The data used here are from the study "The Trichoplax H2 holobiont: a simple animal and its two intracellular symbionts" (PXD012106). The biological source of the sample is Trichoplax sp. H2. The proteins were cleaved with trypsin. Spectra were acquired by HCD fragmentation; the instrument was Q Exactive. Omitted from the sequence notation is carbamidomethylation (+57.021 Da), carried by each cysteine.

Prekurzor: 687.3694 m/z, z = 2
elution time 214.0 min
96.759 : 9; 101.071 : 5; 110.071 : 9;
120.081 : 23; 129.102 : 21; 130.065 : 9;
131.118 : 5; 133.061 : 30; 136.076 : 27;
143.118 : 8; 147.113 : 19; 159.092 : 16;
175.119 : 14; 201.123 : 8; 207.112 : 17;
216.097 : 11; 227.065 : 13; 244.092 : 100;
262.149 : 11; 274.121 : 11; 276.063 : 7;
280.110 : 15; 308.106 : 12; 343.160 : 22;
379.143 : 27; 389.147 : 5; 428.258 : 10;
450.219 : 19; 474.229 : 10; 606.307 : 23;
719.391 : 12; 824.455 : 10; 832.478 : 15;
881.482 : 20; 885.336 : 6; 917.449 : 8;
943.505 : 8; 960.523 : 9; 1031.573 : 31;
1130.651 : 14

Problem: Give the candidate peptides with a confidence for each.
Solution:
- DQVAQLLGVSTDK [almost certain, 99%]

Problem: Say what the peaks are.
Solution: b2 244.092, y10 1031.573, y6 606.307, b3 343.160, y1-H2O 129.102, y4 450.219, y1 147.113, y8 832.478, y11 1130.651, b2-NH3 227.065, y7 719.391, a2 216.097, y9-NH3 943.505, Imm-Q 101.071

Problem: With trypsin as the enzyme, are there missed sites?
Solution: None present.